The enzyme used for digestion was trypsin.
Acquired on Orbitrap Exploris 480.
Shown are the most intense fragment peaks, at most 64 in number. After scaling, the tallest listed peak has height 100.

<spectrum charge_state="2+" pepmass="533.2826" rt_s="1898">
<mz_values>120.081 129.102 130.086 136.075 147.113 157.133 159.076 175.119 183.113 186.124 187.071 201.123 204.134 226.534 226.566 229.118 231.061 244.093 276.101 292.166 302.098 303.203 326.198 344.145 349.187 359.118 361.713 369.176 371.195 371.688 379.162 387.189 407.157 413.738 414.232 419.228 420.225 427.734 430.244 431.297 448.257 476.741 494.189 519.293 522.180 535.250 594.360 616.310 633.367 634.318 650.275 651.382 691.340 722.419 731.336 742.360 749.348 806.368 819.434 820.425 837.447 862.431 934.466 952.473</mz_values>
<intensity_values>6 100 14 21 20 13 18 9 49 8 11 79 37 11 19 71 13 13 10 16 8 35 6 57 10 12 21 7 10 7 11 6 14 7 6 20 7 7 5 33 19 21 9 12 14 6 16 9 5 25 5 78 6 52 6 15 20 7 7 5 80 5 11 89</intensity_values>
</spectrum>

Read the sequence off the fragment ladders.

Precursor m/z 533.2826, charge 2+, neutral mass 1064.551 Da.

We read the y series from the C-terminus, starting from water plus a proton (19.018):
y1 147.113: +128.095 = K
y2 204.134: +57.021 = G
y3 303.203: +99.069 = V
y4 431.297: +128.094 = K
y5 594.360: +163.063 = Y
y6 651.382: +57.022 = G
y7 722.419: +71.037 = A
y8 837.447: +115.028 = D
y9 952.473: +115.026 = D
Whole peptide (MH+) minus the last y ion: 113.08 = L/I

b ladder, starting at 1.007 for a proton, read from the N-terminus:
b2 229.118: +228.111 = possibly D + L/I, or E + V, or M + P
b3 344.145: +115.027 = D
b(n) 862.431: +518.286 = a stretch that the mass alone does not identify
The gap from the last b ion to the whole peptide (MH+, less water) is 185.12, which corresponds to possibly G + K

The peptide LDDAGYKVGK is the match, with a theoretical mass of 1064.550 Da. Telling L from I takes more than these masses.

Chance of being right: 0.99
Fragment assignments: 129.102 (y1-H2O), 130.086 (y1-NH3), 136.075 (Y immonium), 147.113 (y1), 159.076 (int. DA-CO), 186.124 (y2-H2O), 187.071 (int. DA), 201.123 (a2), 204.134 (y2), 229.118 (b2), 231.061 (int. DD), 244.093 (int. DAG), 292.166 (int. YK), 302.098 (int. DDA), 303.203 (y3), 326.198 (y6^2+), 344.145 (b3), 349.187 (int. GYK), 359.118 (int. DDAG), 361.713 (y7^2+), 407.157 (int. DAGY), 419.228 (y8^2+), 420.225 (int. AGYK), 431.297 (y4), 448.257 (int. GYKV), 476.741 (y9^2+), 594.360 (y5), 651.382 (y6), 722.419 (y7), 819.434 (y8-H2O), 820.425 (y8-NH3), 837.447 (y8), 862.431 (b8), 934.466 (y9-H2O), 952.473 (y9)